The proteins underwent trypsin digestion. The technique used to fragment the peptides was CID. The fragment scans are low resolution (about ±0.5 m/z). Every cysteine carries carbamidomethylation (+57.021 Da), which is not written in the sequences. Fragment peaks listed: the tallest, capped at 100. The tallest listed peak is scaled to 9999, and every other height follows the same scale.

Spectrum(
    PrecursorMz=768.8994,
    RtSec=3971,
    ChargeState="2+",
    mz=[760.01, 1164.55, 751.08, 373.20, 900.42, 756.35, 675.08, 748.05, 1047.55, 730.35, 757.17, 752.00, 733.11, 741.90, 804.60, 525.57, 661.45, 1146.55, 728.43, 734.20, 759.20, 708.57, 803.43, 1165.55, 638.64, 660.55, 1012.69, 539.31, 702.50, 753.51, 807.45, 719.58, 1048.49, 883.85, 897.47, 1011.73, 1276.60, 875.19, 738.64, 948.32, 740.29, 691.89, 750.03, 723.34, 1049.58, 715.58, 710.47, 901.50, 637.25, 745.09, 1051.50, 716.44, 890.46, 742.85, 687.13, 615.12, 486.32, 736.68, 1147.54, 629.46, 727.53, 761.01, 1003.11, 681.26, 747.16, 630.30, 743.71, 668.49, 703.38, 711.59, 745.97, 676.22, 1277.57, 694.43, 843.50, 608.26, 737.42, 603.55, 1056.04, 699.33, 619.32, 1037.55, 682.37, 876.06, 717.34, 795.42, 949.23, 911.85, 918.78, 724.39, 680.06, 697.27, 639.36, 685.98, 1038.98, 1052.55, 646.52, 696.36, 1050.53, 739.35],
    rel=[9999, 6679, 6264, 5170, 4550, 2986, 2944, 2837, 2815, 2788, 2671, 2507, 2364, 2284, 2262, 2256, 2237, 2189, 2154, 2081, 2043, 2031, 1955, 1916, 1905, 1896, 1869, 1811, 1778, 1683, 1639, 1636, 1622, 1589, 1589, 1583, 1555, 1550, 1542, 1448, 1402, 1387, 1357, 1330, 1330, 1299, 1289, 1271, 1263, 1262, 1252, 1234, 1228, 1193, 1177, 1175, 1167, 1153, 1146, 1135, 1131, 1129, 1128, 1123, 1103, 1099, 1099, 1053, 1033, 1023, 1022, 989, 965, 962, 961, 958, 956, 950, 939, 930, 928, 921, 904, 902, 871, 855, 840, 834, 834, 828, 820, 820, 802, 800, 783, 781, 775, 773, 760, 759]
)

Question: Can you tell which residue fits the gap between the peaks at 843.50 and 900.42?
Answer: The gap equals 56.92 and corresponds to glycine (G), which has a residue mass of 57.02.

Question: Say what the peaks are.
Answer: y3 +PEK (373.20) | y4 +I (486.32) | y6 +DE (730.35) | y7 +I (843.50) | y8 +G (900.42) | y9 +F (1047.55) | y11 +TQ (1276.60) | b5 (637.25) | b6 +G (694.43) | b7 +I (807.45) | b9 +DE (1051.50) | b10 +I (1164.55) | b5-H2O (619.32) | b10-H2O (1146.55) | parent-H2O++ (760.01) | y8 isotope (901.50) | y9 isotope (1048.49) | b9 isotope (1052.55) | b10 isotope (1165.55) | y11 isotope (1277.57)

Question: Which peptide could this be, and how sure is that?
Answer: LFTQFGIDEIPEK
Conf.: 99%

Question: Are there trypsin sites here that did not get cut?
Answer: No.

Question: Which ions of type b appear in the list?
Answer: b5, b6, b7, b9 and b10.